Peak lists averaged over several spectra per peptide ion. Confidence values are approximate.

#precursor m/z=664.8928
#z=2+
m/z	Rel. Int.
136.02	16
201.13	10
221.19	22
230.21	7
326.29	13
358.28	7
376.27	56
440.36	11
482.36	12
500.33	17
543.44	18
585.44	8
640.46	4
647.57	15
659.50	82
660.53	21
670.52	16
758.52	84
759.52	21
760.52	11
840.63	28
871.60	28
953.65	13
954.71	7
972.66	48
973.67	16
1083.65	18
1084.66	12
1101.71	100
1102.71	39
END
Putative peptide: KVETIVGIINDK
ID confidence: confident
Lower-ranked matches: n/a
Mods: none | Elemental formula: C59H105N15O19 | Matched intensity: 81%
Fragment ions:
mz,ion
358.28,y3-H2O
376.27,y3
440.36,b4-H2O
543.44,a5
585.44,y5-NH3
659.50,y6
660.53,y6 isotope
670.52,b6
758.52,y7
759.52,y7 isotope
840.63,b8
871.60,y8
953.65,b9
972.66,y9
973.67,y9 isotope
1083.65,y10-H2O
1101.71,y10
1102.71,y10 isotope

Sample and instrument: The sample comes from Zea mays. Fragmentation type: HCD. MS2 resolution: low (0.5 m/z tolerance).